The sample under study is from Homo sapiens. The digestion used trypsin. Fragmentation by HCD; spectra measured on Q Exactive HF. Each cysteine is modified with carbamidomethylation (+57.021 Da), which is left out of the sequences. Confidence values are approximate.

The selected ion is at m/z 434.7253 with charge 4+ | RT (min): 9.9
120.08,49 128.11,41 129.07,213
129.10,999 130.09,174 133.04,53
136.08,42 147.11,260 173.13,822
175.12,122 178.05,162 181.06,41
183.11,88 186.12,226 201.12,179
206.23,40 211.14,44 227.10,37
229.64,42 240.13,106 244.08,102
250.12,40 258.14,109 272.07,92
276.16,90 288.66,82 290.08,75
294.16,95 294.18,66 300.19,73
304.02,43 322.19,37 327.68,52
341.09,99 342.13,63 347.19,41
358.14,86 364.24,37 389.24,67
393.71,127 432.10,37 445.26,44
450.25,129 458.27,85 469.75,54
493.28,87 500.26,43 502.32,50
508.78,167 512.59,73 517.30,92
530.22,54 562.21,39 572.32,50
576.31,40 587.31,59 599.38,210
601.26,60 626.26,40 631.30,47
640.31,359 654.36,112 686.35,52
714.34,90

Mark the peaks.
120.08: imm. F
129.10: y1-18
130.09: y1-17
147.11: y1
173.13: a2
183.11: b2-18
201.12: b2
258.14: y2-18
276.16: y2
327.68: y6^2
342.13: int PED
347.19: y3
469.75: y8^2
512.59: y14^3
517.30: y5
626.26: int PEDFH
631.30: y11-18^2
640.31: y11^2
654.36: y6
686.35: b13-18^2

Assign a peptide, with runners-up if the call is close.
SLAGKPEDFHHGIAEK
Confidence in the match: almost certain, 99%
Competing matches: n/a

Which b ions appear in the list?
b2.

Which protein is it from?
NACHT, LRR and PYD domains-containing protein 14 (NLRP14, Q86W24), residues 142 to 157.

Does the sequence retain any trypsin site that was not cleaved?
None.